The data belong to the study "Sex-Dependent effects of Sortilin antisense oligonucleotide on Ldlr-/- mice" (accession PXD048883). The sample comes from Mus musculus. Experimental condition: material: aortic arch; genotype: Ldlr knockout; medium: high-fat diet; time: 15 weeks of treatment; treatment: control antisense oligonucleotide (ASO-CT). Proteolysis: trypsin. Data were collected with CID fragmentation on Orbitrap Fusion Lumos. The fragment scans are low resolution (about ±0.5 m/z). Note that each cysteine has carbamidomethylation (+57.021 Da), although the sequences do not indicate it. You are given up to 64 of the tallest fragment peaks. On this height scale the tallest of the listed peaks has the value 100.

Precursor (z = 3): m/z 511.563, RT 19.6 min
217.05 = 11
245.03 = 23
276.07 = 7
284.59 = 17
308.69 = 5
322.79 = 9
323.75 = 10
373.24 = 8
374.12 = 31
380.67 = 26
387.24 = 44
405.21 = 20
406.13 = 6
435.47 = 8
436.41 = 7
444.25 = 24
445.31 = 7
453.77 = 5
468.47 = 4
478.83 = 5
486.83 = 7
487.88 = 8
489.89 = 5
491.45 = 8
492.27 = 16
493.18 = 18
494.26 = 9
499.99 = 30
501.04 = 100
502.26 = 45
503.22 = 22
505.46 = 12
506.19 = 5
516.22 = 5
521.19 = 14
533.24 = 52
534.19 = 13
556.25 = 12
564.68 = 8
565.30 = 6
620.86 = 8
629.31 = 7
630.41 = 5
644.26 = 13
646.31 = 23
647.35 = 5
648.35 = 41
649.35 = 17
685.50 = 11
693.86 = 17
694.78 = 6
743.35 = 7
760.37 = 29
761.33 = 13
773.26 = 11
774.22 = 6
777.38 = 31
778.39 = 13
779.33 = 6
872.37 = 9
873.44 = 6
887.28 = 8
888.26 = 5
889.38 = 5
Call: LHM[Oxidation]DMENLQEEK
Certainty: 70%
Could also be: LHMDM[Oxidation]ENLQEEK, probability 30%
Protein match: Sarcolemmal membrane-associated protein (Slmap, Q3URD3); Location: 572-583
Fragment matches for the first candidate:
ion	m/z
y2	276.07
y3	405.21
y4	533.24
y5	646.31
y5++	323.75
y6	760.37
y6++	380.67
b5	644.26
b5++	322.79
b6	773.26
b6++	387.24
b7	887.28
b7++	444.25
b8++	501.04
b9++	564.68
b11++	693.86
y4-NH3	516.22
y6-NH3	743.35
y7-NH3	872.37
y3 isotope	406.13
y4 isotope	534.19
y5 isotope	647.35
y6 isotope	761.33
b6 isotope	774.22
y7-NH3 isotope	873.44
b7 isotope	888.26